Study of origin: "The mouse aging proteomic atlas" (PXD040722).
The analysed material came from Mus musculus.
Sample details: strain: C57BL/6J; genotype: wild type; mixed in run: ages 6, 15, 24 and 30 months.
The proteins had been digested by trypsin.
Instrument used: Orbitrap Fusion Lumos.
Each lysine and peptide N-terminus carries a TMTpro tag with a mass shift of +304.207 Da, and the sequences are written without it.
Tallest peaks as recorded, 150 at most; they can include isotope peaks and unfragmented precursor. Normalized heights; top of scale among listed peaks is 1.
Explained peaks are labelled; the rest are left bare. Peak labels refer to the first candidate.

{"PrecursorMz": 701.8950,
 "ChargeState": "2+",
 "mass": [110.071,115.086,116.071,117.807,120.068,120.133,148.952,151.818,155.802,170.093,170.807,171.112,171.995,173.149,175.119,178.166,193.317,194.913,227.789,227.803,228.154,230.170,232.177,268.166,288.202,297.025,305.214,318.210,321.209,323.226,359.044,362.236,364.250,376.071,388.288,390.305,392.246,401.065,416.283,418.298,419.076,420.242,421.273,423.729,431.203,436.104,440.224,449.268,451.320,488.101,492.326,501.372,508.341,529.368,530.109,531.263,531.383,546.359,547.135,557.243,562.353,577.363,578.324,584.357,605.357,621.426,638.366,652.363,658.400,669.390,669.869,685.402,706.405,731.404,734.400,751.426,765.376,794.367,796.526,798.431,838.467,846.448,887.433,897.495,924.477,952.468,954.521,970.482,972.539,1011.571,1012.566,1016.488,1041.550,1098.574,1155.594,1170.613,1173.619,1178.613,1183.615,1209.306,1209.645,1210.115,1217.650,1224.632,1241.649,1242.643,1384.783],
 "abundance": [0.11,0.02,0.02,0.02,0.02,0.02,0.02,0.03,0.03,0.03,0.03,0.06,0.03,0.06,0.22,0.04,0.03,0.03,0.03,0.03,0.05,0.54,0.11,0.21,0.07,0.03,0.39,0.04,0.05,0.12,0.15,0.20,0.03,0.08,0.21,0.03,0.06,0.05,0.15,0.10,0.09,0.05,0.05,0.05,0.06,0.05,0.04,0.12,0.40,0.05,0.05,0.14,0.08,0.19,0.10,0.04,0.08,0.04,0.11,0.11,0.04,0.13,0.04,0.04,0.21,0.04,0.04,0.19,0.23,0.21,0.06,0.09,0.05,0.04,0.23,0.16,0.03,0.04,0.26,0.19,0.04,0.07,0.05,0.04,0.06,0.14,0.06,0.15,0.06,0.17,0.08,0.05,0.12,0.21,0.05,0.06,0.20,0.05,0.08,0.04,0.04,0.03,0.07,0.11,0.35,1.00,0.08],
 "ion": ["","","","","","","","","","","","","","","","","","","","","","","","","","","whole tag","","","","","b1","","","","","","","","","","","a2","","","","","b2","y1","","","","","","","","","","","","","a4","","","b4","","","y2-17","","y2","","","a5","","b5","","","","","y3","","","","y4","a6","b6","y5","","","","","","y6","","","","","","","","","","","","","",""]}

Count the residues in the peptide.
7 residues in total.

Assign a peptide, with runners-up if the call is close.
GSGVEW[Dioxidation]K
Conf.: 90%
Could also be: none